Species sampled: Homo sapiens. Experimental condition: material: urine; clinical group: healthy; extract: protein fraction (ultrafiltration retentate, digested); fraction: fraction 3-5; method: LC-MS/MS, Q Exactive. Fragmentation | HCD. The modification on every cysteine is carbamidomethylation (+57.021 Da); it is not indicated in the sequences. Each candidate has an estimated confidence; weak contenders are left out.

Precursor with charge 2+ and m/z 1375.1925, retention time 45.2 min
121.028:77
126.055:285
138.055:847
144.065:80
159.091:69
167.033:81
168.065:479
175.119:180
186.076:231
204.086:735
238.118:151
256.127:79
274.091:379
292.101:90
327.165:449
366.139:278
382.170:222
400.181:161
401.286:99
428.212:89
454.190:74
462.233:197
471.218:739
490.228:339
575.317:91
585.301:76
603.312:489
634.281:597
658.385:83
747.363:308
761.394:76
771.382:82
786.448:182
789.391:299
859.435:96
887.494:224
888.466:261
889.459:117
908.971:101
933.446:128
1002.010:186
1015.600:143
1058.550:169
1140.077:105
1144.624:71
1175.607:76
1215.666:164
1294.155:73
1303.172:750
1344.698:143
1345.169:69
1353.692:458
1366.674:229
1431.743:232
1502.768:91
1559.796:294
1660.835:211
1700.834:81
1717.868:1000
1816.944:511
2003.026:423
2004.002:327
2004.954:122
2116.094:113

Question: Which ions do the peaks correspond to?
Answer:
y1+: 175.119
y3+: 401.286
y5+: 658.385
y7+: 786.448
y8+: 887.494
y9+: 1015.600
y10+: 1144.624
y11+: 1215.666
y12+: 1344.698
y13+: 1431.743
y14+: 1502.768
y15+: 1559.796
y16+: 1660.835
y17+: 1717.868
y17++: 859.435
y18+: 1816.944
y18++: 908.971
y19+: 2003.026
y19++: 1002.010
y20+: 2116.094
y20++: 1058.550
y21++: 1140.077
y22++: 1175.607
y25++: 1303.172
b4+: 400.181
b5+: 471.218
b6+: 634.281
b7+: 747.363
b8+: 933.446
y17-NH3+: 1700.834
y25-H2O++: 1294.155
b4-H2O+: 382.170
precursor-NH3++: 1366.674
int PSA-H2O: 238.118
int PSA: 256.127
int PSAA: 327.165
int PSAAY: 490.228
int PSAAYL: 603.312
imm(W): 159.091

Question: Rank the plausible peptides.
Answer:
1. [Carbamyl]-TPSAAYLWVGTGASEAEKTGAQELLR 0.99

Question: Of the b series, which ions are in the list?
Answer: b4, b5, b6, b7 and b8.

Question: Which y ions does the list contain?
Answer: y1, y3, y5, y7, y8, y9, y10, y11, y12, y13, y14, y15, y16, y17, y18, y19, y20, y21, y22 and y25.

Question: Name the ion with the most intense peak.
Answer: m/z 1717.868 represents y17+, namely the last 17 residues (GTGASEAEKTGAQELLR), charge 1+.